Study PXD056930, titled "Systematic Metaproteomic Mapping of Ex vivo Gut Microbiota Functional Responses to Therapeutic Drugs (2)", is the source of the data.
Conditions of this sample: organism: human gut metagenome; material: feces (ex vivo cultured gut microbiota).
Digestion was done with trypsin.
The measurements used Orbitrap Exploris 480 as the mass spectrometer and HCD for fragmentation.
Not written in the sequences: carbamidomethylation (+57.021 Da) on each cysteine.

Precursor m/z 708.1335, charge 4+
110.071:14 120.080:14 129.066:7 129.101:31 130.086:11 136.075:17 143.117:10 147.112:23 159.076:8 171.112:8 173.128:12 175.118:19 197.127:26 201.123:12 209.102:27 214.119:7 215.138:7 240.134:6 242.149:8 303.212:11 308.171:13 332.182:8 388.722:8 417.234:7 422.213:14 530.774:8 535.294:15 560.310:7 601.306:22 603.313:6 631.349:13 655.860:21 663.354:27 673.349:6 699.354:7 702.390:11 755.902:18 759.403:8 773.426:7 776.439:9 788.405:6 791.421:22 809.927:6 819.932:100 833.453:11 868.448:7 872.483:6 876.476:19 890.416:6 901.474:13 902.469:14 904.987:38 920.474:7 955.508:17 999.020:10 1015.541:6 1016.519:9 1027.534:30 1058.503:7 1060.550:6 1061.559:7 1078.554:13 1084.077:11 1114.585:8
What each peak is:
175.12: y1 +R
303.21: y2 +K
560.31: y4 +QE
631.35: y5 +A
702.39: y6 +A
773.43: y7 +A
901.47: y9 +GA
755.90: y15(2+)
791.42: y16(2+) +A
819.93: y17(2+) +G
876.48: y18(2+) +L
904.99: y19(2+) +G
955.51: y20(2+) +T
999.02: y21(2+) +S
1027.53: y22(2+) +G
1084.08: y23(2+) +L
209.10: b2 +AH
308.17: b3 +V
422.21: b4 +N
535.29: b5 +I
663.35: b6 +Q
332.18: b6(2+)
776.44: b7 +L
388.72: b7(2+)
833.45: b8 +G
417.23: b8(2+)
1078.55: b11 +STG
759.40: b7-NH3
902.47: b9-H2O
1060.55: b11-H2O
530.77: b11-H2O(2+)
129.07: int. GA
143.12: int. LG-CO
159.08: int. TG
171.11: int. LG
214.12: int. VN
242.15: int. IQ
110.07: imm(H)
1061.56: b11-H2O iso1
First choice: AHVNIQLGSTGLGAGARPEVGAAAAQEKR [0.99]
PTMs: none
Formula: C119H201N41O39
Error: +1.5 ppm
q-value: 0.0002
Neutral mass: 2828.505 Da